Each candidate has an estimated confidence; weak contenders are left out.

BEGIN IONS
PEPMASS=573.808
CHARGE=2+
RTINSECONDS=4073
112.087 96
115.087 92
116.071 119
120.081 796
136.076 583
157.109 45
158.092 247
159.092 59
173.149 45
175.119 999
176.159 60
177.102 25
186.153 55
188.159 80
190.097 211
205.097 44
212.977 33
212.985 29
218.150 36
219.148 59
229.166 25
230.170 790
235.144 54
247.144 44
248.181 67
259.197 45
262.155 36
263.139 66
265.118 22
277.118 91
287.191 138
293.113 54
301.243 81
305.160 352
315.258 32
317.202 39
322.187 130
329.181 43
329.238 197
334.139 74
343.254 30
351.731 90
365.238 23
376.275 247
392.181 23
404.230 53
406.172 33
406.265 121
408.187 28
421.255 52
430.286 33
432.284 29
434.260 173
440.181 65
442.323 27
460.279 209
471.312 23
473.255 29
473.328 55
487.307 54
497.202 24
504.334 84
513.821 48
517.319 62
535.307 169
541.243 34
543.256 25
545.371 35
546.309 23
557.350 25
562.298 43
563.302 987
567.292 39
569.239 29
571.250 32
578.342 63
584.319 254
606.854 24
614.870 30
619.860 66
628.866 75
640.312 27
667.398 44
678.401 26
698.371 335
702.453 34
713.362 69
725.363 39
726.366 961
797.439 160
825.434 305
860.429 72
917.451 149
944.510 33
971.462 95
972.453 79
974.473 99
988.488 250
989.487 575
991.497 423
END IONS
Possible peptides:
* (+229.16)-GFEYVFR, 99%
Mods: a TMT 6/10/11-plex tag on the N-terminus; Chemical formula: C53[13C]4H80N11[15N]O13; Calculated monoisotopic mass: 1145.6072 Da; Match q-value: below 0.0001; Species: Equus caballus; Precursor neutral mass: 1145.601 Da; Order taken from the database: none
Ions assigned: immonium R-NH3 112.087; immonium F 120.081; immonium Y 136.076; y1-H2O 157.109; y1-NH3 158.092; y1 175.119; VF-CO internal 219.148; whole tag 230.170; YV-CO internal 235.144; VF internal 247.144; a1 259.197; YV internal 263.139; EY-CO internal 265.118; FE internal 277.118; b1 287.191; EY internal 293.113; y2-NH3 305.160; y2 322.187; EYV internal 392.181; y3-NH3 404.230; a2 406.265; y3 421.255; b2 434.260; FEY internal 440.181; a3 535.307; b3 563.302; y4-NH3 567.292; y4 584.319; a4 698.371; y5 713.362; b4 726.366; a5 797.439; b5 825.434; y6 860.429

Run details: Organism(s): Equus caballus. Sample conditions: strain: Warmblood; material: gluteus medius muscle; mixed groups: myofibrillar myopathy and control horses in one TMT10 set; extract: RIPA buffer protein extract, tryptic peptides. Digestion: trypsin. Measurements were performed with Q Exactive HF as the instrument.